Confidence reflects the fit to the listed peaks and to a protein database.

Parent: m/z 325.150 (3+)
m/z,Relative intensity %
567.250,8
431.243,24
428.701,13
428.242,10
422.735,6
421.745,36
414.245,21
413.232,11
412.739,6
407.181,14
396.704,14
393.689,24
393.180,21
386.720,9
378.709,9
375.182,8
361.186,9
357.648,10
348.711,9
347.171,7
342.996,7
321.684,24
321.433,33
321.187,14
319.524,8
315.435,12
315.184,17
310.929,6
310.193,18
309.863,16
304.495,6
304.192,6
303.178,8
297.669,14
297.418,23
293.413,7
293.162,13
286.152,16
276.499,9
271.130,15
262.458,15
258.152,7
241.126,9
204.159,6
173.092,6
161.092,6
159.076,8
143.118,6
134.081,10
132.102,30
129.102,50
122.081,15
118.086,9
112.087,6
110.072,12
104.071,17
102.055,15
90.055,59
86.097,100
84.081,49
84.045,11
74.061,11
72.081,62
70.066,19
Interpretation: GEHDKM[Oxidation]VAA
Conf.: 65%
Runners-up: none in contention
Peak annotations: 72.08 is immonium V, 84.05 is immonium E-H2O, 84.08 is immonium K-NH3, 90.06 is y1, 102.06 is immonium E, 110.07 is immonium H, 159.08 is a2, 161.09 is y2, 357.65 is b6 2+, 407.18 is b7 2+, 567.25 is b5

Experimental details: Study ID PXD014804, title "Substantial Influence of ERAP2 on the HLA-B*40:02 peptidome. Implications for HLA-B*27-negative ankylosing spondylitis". The sample comes from Homo sapiens. Sample details: strain: HMy2.C1R transfected with HLA-B*40:02; material: B lymphoblastoid cells; extract: HLA class I-bound peptides (W6/32 immunoaffinity, acid elution). Keep in mind that nobody digested this sample with a protease before measuring it. The mass spectrometer used was Q Exactive, with HCD as the fragmentation method.